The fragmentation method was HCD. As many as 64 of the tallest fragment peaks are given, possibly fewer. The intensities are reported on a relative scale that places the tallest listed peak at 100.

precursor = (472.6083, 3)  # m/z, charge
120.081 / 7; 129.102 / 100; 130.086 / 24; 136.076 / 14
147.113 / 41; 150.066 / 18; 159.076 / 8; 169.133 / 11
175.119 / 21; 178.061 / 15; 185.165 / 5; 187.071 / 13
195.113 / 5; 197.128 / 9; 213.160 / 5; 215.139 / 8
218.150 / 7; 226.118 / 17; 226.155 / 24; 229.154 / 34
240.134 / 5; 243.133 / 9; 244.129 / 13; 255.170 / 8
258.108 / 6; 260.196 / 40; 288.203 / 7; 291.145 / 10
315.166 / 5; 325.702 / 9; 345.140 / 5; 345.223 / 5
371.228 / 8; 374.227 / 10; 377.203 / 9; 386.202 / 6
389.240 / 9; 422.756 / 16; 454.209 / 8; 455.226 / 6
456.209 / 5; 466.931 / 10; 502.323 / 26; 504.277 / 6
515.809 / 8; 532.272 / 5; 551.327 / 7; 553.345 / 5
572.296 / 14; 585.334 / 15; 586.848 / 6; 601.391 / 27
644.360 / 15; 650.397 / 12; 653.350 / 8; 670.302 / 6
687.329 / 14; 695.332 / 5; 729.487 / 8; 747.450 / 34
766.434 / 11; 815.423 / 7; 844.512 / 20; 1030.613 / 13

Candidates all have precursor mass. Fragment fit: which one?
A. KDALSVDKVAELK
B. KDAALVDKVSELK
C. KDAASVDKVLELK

Select C (KDAASVDKVLELK). Matched b and y ions by option: 8 for A, 11 for B and 18 for C.

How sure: confident, 99%
Marked peaks:
129.10: y1-H2O
130.09: y1-NH3
147.11: y1
159.08: internal AS
185.17: internal VL-CO
187.07: internal DA
213.16: internal VL
215.14: internal LE-CO
226.12: b2-H2O
243.13: internal LE
244.13: b2
258.11: internal DAA
260.20: y2
315.17: b3
345.14: internal DAAS
371.23: y3-H2O
386.20: b4
389.24: y3
422.76: y7(2+)
455.23: b5-H2O
456.21: b5-NH3
466.93: precursor-NH3(3+)
502.32: y4
515.81: y9(2+)
551.33: y10(2+)
586.85: y11(2+)
601.39: y5
644.36: y12(2+)
670.30: b7-NH3
687.33: b7
729.49: y6
815.42: b8
844.51: y7
1030.61: y9